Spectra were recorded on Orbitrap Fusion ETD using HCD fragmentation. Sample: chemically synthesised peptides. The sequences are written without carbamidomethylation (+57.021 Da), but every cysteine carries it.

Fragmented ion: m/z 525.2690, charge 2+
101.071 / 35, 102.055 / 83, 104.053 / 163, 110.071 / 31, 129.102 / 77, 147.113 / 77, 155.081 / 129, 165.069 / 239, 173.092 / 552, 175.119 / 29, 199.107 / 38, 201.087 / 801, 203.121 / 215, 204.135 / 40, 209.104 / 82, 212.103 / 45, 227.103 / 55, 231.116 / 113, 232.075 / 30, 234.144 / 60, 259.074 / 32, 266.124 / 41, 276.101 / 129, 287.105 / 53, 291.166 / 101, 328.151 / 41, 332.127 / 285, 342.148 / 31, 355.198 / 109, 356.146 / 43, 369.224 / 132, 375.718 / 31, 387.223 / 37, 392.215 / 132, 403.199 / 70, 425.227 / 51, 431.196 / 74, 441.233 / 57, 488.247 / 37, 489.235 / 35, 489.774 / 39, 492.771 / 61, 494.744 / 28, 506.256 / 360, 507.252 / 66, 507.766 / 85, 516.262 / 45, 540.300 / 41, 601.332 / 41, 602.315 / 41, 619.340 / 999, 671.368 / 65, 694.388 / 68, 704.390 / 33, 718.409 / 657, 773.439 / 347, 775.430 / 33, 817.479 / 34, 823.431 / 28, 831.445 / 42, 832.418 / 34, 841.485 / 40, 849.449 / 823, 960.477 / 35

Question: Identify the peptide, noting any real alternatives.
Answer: AEMVINTSGK
Conf.: confident

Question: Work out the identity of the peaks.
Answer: 102.055 = imm E; 104.053 = imm M; 129.102 = y1-H2O+; 147.113 = y1+; 173.092 = a2+; 201.087 = b2+; 203.121 = internal-MV-CO; 204.135 = y2+; 231.116 = internal-MV; 291.166 = y3+; 332.127 = b3+; 392.215 = y4+; 403.199 = a4+; 425.227 = y8++; 431.196 = b4+; 488.247 = y5-H2O+; 489.235 = y5-NH3+; 506.256 = y5+; 507.252 = y5+ iso1; 516.262 = prec-H2O++; 601.332 = y6-H2O+; 602.315 = y6-NH3+; 619.340 = y6+; 718.409 = y7+; 831.445 = y8-H2O+; 832.418 = y8-NH3+; 849.449 = y8+; 960.477 = y9-H2O+

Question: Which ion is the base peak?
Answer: Peak at m/z 619.340, assigned y6+: the last 6 residues (INTSGK), charge 1+.

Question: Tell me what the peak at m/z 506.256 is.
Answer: The m/z 506.256 peak is y5+, meaning the last 5 residues (NTSGK), charge 1+.

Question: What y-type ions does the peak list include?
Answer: y1, y2, y3, y4, y5, y6, y7 and y8.